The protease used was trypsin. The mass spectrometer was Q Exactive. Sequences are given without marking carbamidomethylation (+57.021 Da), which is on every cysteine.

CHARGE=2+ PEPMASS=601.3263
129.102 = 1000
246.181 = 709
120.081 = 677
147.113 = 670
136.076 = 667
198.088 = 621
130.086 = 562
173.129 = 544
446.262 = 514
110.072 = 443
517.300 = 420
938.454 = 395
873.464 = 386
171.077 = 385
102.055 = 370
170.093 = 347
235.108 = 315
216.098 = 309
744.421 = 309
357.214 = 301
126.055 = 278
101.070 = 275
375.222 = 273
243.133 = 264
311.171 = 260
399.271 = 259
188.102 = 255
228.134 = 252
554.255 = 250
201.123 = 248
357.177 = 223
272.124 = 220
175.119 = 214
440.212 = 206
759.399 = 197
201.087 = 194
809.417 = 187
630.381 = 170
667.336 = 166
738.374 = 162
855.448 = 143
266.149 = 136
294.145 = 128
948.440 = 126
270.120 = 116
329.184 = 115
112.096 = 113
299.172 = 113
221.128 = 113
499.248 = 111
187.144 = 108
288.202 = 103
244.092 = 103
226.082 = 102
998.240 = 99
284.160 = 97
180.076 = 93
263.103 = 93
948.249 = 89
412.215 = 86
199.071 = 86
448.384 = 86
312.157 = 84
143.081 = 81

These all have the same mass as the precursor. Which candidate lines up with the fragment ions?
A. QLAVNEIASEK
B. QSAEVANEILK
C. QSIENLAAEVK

C - QSIENLAAEVK. b and y ions matched to peaks: 1 for A, 2 for B and 10 for C.

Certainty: 99%
Annotation:
mz,ion
101.070,a1+
102.055,E immonium
129.102,y1-H2O+
130.086,y1-NH3+
143.081,AA internal
147.113,y1+
173.129,SI-CO internal
188.102,a2+
198.088,b2-H2O+
199.071,b2-NH3+
201.087,AE internal
201.123,SI internal
216.098,b2+
226.082,EN-H2O internal
228.134,NL internal
243.133,IE internal
244.092,EN internal
246.181,y2+
272.124,AAE internal
299.172,NLA internal
311.171,b3-H2O+
312.157,b3-NH3+
329.184,b3+
357.177,IEN internal
357.214,y3-H2O+
375.222,y3+
440.212,b4-H2O+
446.262,y4+
517.300,y5+
554.255,b5-H2O+
630.381,y6+
667.336,b6-H2O+
738.374,b7-H2O+
744.421,y7+
809.417,b8-H2O+
855.448,y8-H2O+
873.464,y8+
938.454,b9-H2O+